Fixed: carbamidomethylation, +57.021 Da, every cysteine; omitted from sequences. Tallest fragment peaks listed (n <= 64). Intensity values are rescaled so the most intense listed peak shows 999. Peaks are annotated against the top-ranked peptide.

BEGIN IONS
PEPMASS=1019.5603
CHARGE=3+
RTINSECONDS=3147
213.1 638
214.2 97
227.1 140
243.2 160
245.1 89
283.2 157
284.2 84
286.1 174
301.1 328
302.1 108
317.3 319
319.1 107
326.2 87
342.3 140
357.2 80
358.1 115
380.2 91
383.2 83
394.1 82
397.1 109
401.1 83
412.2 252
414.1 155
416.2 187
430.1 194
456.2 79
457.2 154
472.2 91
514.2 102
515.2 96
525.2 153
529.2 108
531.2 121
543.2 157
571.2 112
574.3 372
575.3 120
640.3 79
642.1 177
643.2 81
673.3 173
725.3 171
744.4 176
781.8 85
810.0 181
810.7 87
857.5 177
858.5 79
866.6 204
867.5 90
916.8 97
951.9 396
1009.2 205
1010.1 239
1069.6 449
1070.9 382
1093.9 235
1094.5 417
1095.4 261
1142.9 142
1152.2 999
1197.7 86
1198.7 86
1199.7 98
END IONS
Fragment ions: y3 (317.3) | y4 (416.2) | y6 (574.3) | y7 (673.3) | y8 (744.4) | y9 (857.5) | y11 (1069.6) | y12 (1197.7) | y16++ (810.0) | y17++ (866.6) | y19++ (951.9) | y20++ (1009.2) | y22++ (1094.5) | b2 (213.1) | b3 (342.3) | b4 (457.2) | b5 (514.2) | y6 iso1 (575.3) | y9 iso1 (858.5)
Sequence: VIEDGQLDGIDAVIGLHNKPDIAVGTVGLK (99%)
PTMs: none
Intensity explained: 40%
Bond coverage: 17 of 29
Taxon: Bacillus subtilis
Precursor neutral mass: 3055.659 Da

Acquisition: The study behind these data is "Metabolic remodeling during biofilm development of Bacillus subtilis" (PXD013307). Sampled organism(s): Bacillus subtilis subsp. subtilis NCIB 3610 = ATCC 6051 = DSM 10. Recorded for this sample: strain: NCIB 3610; material: pellicle biofilm cells; time: 28 h. Proteins were proteolysed with trypsin. The experiment used HCD for fragmentation. Fragment masses are of low resolution, good to about 0.5 m/z.